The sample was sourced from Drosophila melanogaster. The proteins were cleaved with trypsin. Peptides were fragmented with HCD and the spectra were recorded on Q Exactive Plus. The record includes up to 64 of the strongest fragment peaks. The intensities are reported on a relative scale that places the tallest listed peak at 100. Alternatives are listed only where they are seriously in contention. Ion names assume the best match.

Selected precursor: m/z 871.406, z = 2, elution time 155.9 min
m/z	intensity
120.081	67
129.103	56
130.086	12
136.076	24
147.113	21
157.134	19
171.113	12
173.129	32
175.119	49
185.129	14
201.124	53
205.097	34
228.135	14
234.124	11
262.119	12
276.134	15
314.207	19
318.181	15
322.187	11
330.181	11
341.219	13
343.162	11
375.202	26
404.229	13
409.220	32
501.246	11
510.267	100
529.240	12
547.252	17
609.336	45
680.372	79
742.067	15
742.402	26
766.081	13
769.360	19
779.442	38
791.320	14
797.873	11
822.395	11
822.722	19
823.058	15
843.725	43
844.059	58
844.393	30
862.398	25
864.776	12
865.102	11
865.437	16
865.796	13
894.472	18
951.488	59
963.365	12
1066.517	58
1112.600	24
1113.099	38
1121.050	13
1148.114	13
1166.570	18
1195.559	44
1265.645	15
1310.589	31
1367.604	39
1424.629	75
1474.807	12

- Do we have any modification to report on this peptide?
  No, none.

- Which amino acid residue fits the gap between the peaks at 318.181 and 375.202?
  The separation is 57.021, consistent with glycine (G) at residue mass 57.021.

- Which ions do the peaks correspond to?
  - 120.081: imm. F
- 171.113: internal-GL
- 173.129: internal-VT-CO
- 175.119: y1+
- 201.124: internal-VT
- 205.097: b2+
- 228.135: internal-GLG
- 318.181: b3+
- 322.187: y2+
- 343.162: internal-LGGD
- 375.202: b4+
- 409.220: y3+
- 510.267: y4+
- 529.240: b6-H2O+
- 547.252: b6+
- 609.336: y5+
- 680.372: y6+
- 769.360: y15++
- 779.442: y7+
- 791.320: b8+
- 797.873: y16++
- 862.398: parent-H2O++
- 894.472: y8+
- 951.488: y9+
- 963.365: b10+
- 1066.517: y10+
- 1195.559: y11+
- 1310.589: y12+
- 1367.604: y13+
- 1424.629: y14+

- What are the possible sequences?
  FGLGGDEDGDVAVTSFR (99%)

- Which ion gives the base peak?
  m/z 510.267, ion y4+, the last 4 residues (TSFR), charge 1+.

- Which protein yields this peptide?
  Solute carrier family 12 member 8 (EG:8D8.3, O46100), residues 21 to 37 (other genes whose proteins hold it: 1).

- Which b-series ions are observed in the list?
  b2, b3, b4, b6, b8 and b10.